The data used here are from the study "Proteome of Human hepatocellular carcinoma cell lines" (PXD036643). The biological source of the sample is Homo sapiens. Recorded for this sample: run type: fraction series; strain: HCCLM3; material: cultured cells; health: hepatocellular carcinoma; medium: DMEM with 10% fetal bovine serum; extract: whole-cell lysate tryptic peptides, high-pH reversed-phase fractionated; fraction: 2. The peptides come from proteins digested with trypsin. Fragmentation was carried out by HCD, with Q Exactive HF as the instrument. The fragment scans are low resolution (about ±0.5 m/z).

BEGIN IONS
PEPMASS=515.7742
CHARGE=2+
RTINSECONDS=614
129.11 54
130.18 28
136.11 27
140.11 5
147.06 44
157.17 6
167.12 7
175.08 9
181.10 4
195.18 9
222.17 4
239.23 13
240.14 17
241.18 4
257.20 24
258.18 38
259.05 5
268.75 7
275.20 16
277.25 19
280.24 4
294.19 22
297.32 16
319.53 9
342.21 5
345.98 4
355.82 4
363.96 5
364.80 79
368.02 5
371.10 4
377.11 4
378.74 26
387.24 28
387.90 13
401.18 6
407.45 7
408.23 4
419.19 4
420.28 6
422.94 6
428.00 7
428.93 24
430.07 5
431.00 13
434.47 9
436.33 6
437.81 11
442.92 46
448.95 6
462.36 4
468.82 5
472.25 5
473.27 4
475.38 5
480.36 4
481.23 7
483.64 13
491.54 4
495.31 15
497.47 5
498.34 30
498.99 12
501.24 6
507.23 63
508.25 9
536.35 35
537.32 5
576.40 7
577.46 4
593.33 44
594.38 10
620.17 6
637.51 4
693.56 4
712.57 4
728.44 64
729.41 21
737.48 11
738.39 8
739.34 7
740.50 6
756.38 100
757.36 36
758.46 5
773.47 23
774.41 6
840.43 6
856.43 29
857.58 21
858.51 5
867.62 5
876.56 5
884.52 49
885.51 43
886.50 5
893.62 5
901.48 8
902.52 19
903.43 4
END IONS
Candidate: HRLEGYQK (0.99)
Monoisotopic mass: 1029.5356 Da | Error: -1.7 ppm | Intensity explained: 44% | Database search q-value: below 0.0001 | Organism: Homo sapiens | Neutral mass: 1029.534 Da
Peak identities:
y1 +K 147.06
y2 +Q 275.20
y4 +GY 495.31
y6 +LE 737.48
b2 +HR 294.19
b4 +LE 536.35
b5 +G 593.33
b5 2+ 297.32
b6 +Y 756.38
b6 2+ 378.74
b7 +Q 884.52
b7 2+ 442.92
y1-H2O 129.11
y2-H2O 257.20
y2-NH3 258.18
y3-H2O 420.28
b2-NH3 277.25
a7 856.43
imm Y 136.11
b4 13C 537.32
b5 13C 594.38
b6 13C 757.36